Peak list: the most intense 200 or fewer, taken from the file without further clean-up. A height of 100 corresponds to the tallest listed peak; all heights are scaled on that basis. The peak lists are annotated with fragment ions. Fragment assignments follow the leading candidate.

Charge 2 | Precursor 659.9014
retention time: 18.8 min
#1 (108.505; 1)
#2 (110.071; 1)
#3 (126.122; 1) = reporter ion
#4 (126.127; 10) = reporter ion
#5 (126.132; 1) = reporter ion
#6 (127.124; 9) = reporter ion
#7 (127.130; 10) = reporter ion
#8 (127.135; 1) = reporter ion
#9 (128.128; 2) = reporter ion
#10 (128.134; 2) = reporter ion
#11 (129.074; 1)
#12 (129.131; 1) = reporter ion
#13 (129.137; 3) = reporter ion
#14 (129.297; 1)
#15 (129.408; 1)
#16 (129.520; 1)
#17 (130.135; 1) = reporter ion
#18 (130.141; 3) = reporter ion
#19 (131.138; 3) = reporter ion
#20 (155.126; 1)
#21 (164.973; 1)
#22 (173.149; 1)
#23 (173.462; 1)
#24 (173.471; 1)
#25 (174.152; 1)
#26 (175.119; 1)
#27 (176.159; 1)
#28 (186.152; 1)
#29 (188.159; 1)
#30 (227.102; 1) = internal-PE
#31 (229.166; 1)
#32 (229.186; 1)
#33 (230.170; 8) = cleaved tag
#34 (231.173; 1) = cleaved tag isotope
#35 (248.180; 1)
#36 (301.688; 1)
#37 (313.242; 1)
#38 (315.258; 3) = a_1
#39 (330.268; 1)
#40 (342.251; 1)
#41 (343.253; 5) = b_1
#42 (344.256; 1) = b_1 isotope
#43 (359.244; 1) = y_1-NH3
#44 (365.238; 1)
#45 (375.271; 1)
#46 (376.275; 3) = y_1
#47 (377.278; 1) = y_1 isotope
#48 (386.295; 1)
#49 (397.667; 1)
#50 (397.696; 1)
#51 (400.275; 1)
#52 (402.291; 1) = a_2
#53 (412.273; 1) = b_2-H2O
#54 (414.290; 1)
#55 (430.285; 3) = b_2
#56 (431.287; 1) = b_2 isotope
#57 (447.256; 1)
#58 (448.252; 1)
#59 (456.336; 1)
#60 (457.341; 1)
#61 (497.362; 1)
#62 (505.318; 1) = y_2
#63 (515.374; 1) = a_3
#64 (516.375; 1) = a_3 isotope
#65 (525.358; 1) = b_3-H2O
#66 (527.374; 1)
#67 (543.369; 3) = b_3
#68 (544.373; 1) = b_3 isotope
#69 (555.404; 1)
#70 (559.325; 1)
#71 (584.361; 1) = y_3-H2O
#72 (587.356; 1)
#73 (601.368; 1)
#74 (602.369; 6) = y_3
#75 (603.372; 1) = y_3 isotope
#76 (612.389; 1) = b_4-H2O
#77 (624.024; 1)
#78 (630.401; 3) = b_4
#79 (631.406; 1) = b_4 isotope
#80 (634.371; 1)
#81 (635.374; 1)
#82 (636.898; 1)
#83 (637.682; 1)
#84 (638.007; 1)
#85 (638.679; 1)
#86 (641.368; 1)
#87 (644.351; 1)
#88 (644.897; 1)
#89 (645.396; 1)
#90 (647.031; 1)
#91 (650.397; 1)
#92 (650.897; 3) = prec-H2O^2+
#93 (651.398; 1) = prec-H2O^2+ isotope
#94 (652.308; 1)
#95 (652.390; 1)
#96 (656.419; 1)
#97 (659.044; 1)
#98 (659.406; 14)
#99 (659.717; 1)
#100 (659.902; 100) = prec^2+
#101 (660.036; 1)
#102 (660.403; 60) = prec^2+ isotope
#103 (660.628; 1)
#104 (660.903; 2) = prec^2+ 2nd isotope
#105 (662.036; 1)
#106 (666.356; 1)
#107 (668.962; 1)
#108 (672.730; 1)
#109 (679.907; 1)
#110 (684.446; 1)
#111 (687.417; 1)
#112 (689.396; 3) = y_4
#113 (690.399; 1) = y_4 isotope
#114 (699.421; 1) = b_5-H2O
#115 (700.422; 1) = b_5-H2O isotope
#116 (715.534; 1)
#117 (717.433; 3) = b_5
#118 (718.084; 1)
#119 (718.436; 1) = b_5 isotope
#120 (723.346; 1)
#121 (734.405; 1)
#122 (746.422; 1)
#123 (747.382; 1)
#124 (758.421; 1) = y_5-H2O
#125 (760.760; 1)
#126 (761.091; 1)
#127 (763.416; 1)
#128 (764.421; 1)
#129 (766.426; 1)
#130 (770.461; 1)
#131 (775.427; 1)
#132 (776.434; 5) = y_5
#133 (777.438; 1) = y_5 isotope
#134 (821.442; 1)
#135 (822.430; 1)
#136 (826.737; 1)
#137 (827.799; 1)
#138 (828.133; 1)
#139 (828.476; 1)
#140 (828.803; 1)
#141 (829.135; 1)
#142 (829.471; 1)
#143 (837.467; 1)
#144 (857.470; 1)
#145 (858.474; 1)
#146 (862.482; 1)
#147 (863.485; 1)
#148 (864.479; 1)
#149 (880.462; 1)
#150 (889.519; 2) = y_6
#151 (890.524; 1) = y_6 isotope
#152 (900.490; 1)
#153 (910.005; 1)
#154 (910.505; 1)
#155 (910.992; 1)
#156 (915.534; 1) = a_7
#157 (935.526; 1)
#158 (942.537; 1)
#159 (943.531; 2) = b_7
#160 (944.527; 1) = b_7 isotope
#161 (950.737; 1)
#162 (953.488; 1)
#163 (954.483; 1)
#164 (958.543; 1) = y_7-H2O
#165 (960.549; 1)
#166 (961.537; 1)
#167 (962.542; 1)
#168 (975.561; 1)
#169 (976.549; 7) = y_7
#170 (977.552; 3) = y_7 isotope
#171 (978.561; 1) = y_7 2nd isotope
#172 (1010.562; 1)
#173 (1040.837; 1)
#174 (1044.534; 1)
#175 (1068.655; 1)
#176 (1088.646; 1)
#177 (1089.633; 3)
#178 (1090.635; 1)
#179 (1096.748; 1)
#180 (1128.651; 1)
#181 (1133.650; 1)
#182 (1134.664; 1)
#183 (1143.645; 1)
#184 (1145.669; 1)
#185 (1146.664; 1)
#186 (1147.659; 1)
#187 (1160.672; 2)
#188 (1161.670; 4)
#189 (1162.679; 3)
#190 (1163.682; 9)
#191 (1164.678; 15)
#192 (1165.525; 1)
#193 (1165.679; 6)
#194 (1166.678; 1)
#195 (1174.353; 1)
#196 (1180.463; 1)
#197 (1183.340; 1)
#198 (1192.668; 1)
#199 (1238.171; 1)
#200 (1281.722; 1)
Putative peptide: (+229.16)-LSLSSPEK(+229.16) (confidence 0.99)
Mods: a TMT 6/10/11-plex tag on the N-terminus and a TMT 6/10/11-plex tag on K8
Chemical formula: C53[13C]8H105N11[15N]2O18
Calculated mass: 1317.7910 Da
Error: -2.1 ppm
Matched intensity: 74%
From protein: Dl-glycerol-3-phosphatase-like protein (CTHT_0059930, G0SEW4)
Protein positions: 163-170
Protein's organism: Chaetomium thermophilum
Residues whose order the peaks leave open: none

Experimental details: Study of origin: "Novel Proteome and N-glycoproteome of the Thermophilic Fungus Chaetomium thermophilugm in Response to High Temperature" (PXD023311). The sample originates from Thermochaetoides thermophila. Digest: trypsin. The instrument was Q Exactive Plus, and the fragmentation method was HCD.